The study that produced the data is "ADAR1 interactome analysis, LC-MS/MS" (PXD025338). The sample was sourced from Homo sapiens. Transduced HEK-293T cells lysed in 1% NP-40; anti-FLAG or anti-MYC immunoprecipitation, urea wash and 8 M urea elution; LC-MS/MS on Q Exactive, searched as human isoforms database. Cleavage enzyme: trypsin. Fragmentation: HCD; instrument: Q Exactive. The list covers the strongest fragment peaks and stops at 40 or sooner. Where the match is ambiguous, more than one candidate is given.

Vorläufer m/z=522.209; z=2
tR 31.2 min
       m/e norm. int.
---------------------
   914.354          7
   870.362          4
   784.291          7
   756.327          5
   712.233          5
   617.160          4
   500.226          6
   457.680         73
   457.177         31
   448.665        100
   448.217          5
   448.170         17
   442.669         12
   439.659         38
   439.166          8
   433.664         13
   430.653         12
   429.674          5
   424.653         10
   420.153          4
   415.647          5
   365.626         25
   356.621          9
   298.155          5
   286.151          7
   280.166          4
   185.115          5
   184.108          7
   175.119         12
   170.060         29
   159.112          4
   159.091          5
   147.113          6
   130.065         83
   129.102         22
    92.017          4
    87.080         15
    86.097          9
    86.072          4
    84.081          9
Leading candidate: WKIDGSER + an iron(III) ion in place of three protons (+52.911 Da) (site open)
Confidence: 40%
Precursor neutral mass: 1042.403 Da
Ions assigned: y1 175.12, y4 448.22, y2-H2O 286.15, b2-NH3 298.16, immonium K-NH3 84.08, immonium L/I 86.10, immonium W 159.09